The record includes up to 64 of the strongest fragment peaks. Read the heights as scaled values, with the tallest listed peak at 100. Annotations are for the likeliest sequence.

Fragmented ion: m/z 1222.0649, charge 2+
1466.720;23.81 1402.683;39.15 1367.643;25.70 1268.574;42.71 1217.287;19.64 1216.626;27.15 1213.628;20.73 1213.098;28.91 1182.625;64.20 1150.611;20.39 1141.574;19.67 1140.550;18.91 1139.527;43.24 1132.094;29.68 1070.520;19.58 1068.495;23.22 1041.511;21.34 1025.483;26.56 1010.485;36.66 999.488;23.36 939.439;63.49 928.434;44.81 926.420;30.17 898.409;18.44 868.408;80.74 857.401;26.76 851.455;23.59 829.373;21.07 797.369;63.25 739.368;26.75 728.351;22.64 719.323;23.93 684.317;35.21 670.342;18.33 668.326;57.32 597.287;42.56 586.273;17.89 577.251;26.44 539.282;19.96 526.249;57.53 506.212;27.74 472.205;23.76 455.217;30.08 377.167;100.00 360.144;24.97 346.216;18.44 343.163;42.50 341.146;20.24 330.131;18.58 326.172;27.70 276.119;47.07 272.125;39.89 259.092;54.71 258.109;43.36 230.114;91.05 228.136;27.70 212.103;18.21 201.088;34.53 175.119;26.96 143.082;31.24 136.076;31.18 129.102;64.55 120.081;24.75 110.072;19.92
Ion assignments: y(2) (276.119), y(3) (377.167), y(4) (506.212), y(5) (577.251), y(7) (719.323), b(2) (143.082), b(3) (272.125), b(4) (343.163), b(6) (539.282), b(7) (668.326), b(8) (797.369), b(9) (868.408), b(10) (939.439), b(11) (1010.485), b(12) (1139.527), b(13) (1268.574), b(14) (1367.643), b(15) (1466.720), y(2)-H2O (258.109), y(2)-NH3 (259.092), y(3)-NH3 (360.144), int AE (201.088), int TQ-H2O (212.103), int TQ (230.114), int PVE (326.172), int EEA (330.131), int PVEE (455.217), int PVEEA (526.249), int PVEEAA (597.287)
First choice: AAEAPVEEAAAEEVVEEAAAETQE, probability 0.99
Modified residues: none
Bonds covered: 18 of 23
Organism: Methanococcus maripaludis
Observed mass: 2442.115 Da

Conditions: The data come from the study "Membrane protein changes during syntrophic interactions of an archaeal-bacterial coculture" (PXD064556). Species in the dataset: Nitratidesulfovibrio vulgaris str. Hildenborough and Methanococcus maripaludis S2. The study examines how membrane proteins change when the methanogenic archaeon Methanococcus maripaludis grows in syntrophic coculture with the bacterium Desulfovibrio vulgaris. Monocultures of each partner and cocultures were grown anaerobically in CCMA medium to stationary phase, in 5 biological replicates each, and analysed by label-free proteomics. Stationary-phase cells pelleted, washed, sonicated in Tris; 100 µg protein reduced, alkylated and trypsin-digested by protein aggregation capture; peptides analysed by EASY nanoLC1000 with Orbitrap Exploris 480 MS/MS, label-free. Sample conditions: treatment: monoculture; material: whole cells; medium: CCMA medium, anaerobic, 37 °C; time: stationary phase. Proteins were cut into peptides with trypsin. Fragmentation was carried out by HCD, with Orbitrap Exploris 480 as the instrument.